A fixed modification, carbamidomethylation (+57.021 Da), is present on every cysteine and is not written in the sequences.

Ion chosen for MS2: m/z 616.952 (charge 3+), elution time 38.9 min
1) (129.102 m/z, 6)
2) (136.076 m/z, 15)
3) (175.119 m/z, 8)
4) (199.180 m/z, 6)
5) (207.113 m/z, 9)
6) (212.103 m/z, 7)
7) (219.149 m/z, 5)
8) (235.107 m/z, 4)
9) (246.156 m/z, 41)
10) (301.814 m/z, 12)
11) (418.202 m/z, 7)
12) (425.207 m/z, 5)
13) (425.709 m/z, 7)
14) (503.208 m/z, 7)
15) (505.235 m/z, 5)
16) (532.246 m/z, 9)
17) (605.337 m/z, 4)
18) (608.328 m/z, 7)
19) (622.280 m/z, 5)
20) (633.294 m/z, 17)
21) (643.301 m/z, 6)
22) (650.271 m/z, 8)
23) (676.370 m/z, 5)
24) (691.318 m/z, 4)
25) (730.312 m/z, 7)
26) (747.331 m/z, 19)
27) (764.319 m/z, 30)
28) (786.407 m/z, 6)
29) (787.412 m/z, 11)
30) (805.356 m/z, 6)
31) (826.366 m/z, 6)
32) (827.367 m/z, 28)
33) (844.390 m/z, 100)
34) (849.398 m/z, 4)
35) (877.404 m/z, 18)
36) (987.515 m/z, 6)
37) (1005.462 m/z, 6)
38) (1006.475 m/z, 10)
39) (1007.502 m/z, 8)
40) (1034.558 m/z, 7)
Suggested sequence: AYMHFNLQPNTNGDAR [0.99]
Modified residues: none | Molecular formula: C79H117N25O25S | Explained intensity: 73% | Bonds covered: 12 of 15 | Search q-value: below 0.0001 | Protein match: ubiquitinyl hydrolase 1 (SMACR_08750, A0A8S9A009) | Protein positions: 419-434 | Precursor neutral mass: 1847.834 Da | Order taken from the database: A1-Y2, M3-H4, G13-D14
Peak annotations: 136.076 imm(Y), 175.119 y1, 207.113 a2, 212.103 int. PN, 235.107 b2, 246.156 y2, 418.202 y4, 503.208 b4, 532.246 y5, 622.280 a5, 633.294 y6, 650.271 b5, 730.312 y7-NH3, 747.331 y7, 764.319 b6, 826.366 y8-H2O, 827.367 y8-NH3, 844.390 y8, 877.404 b7, 1005.462 b8

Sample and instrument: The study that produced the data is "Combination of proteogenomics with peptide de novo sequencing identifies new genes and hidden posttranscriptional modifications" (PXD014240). Sample species: Sordaria macrospora. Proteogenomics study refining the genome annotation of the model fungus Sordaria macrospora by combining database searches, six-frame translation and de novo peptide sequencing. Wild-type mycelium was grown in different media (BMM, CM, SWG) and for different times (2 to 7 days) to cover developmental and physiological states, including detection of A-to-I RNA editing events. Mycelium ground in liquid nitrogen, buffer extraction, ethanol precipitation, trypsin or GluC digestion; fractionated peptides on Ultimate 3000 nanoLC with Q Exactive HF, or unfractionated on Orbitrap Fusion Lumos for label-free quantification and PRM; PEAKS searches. Sample details: strain: R19027 (wild type); genotype: wild type; genome: PRJNA391581; material: mycelium; time: 7 days; medium: BMM liquid medium; method: trypsin digestion, pH 8. Proteins were proteolysed with trypsin.